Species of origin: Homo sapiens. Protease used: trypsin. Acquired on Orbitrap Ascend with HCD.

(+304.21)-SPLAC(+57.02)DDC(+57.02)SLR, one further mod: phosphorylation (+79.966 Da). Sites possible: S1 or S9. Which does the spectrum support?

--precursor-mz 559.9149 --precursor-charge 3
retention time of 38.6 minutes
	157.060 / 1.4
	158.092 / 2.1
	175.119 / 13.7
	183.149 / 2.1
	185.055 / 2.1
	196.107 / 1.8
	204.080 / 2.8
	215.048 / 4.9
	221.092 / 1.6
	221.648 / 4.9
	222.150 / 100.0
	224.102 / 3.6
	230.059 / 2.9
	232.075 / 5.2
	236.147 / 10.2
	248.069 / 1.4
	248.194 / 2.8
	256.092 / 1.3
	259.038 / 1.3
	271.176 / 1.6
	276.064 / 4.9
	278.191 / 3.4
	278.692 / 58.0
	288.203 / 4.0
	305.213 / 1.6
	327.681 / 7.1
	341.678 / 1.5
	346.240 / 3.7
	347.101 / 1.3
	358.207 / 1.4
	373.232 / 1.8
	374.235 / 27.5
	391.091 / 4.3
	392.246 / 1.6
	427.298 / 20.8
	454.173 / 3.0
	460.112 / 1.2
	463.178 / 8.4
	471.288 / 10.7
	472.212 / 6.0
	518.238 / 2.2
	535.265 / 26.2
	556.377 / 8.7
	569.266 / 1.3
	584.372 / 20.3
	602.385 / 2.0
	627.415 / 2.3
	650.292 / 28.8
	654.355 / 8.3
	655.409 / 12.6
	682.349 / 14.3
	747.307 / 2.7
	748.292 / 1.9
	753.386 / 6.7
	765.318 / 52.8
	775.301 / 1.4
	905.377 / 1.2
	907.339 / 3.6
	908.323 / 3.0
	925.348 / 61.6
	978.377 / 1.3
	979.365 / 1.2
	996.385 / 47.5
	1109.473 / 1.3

Putting the modification on S1 matches y6 at 765.318, y7 at 925.348 and y8 at 996.385; putting it on S9 does not. Site assignment: S1 ((+304.21)-S(+79.97)PLAC(+57.02)DDC(+57.02)SLR).

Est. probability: 0.99
Ion assignments:
175.119  y1
288.203  y2
535.265  y4
650.292  y5
765.318  y6
925.348  y7
463.178  y7(2+)
996.385  y8
1109.473  y9
472.212  b1
569.266  b2
682.349  b3
753.386  b4
158.092  y1-17
271.176  y2-17
358.207  y3-17
518.238  y4-17
747.307  y6-18
748.292  y6-17
907.339  y7-18
908.323  y7-17
454.173  y7-18(2+)
978.377  y8-18
979.365  y8-17
471.288  b2-98
584.372  b3-98
655.409  b4-98
654.355  a3
204.080  internal-AC(+57.02)-28
230.059  internal-C(+57.02)S-18
232.075  internal-AC(+57.02)
248.069  internal-C(+57.02)S
276.064  internal-C(+57.02)D
347.101  internal-AC(+57.02)D
391.091  internal-C(+57.02)DD
305.213  cleaved tag